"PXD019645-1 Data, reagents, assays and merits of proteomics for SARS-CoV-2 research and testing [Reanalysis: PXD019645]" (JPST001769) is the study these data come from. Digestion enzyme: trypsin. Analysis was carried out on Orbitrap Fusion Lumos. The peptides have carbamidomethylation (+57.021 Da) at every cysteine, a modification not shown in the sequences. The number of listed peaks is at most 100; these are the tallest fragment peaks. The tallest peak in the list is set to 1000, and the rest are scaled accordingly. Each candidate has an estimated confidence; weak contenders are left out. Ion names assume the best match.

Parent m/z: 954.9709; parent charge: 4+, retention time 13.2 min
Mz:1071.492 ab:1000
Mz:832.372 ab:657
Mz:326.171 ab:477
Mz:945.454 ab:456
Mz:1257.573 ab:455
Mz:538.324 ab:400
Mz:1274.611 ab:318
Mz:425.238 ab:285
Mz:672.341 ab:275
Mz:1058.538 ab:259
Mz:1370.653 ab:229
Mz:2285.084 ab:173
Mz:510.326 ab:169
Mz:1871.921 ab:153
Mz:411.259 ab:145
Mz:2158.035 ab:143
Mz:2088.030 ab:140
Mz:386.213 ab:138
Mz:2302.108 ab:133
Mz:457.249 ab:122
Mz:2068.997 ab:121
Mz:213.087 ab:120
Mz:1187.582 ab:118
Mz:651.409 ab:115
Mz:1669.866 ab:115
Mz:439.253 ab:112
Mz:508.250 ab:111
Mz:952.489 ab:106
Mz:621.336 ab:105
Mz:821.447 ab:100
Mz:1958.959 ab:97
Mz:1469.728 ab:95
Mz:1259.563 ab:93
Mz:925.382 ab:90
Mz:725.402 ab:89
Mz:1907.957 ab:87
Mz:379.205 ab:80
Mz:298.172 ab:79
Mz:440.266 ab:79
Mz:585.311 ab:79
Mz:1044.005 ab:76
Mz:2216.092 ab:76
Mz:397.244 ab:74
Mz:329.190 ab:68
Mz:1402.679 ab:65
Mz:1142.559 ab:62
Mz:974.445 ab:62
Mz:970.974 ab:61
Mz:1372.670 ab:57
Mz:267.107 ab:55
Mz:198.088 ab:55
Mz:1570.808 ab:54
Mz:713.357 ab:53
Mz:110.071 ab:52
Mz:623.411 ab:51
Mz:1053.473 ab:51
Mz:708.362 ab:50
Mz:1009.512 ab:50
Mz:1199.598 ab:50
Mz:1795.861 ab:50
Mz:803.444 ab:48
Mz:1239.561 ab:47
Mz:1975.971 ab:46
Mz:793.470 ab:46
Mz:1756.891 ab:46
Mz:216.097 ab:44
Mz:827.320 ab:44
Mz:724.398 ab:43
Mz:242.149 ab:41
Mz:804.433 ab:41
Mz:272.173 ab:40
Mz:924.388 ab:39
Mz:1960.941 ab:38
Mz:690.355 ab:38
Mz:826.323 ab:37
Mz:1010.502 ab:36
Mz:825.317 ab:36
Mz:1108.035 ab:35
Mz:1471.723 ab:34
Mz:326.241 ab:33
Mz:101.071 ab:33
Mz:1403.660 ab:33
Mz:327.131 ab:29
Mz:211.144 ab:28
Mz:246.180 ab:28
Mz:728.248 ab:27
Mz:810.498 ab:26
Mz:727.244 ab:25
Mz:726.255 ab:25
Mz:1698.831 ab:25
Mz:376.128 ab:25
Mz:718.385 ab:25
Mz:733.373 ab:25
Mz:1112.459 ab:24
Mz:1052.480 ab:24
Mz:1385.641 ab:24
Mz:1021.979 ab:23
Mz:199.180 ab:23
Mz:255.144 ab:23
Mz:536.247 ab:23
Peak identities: y2 = 272.173 | y3 = 329.190 | y4 = 386.213 | y5 = 457.249 | y6 = 585.311 | y7 = 672.341 | y8 = 832.372 | y9 = 945.454 | y10 = 1058.538 | y11 = 1187.582 | y12 = 1274.611 | y13 = 1402.679 | b2 = 242.149 | b3 = 379.205 | b4 = 508.250 | b5 = 621.336 | b6 = 708.362 | b7 = 821.447 | b8 = 952.489 | b9 = 1009.512 | b14 = 1570.808 | b15 = 1669.866 | b16 = 1756.891 | b17 = 1871.921 | b18 = 1958.959 | b19++ = 1044.005 | b20 = 2158.035 | b21++ = 1108.035 | b22 = 2302.108 | y2-NH3 = 255.144 | y12-NH3 = 1257.573 | y13-NH3 = 1385.641 | y20-H2O++ = 1021.979 | b6-H2O = 690.355 | b7-H2O = 803.444 | b7-NH3 = 804.433 | b18-H2O++ = 970.974 | b19-H2O = 2068.997 | b22-NH3 = 2285.084 | b22-H2O++ = 1142.559 | b23-NH3++ = 1199.598 | int(SQ-H2O) = 198.088 | int(SQ) = 216.097 | int(HE) = 267.107 | int(CSQ) = 376.128 | immonium Q = 101.071 | immonium H = 110.071
Putative peptide: LQHELSLMGPVVHEVSDSQAGSLQSELLCSQAGGPR
Confidence: high
Other contenders: nothing close
Monoisotopic mass: 3815.8571 Da
Precursor error: -0.7 ppm
Explained intensity: 52%
Backbone bonds with an ion: 29 of 35
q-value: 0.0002
Order not shown by the fragments: L1-Q2, P10-E14, P35-R36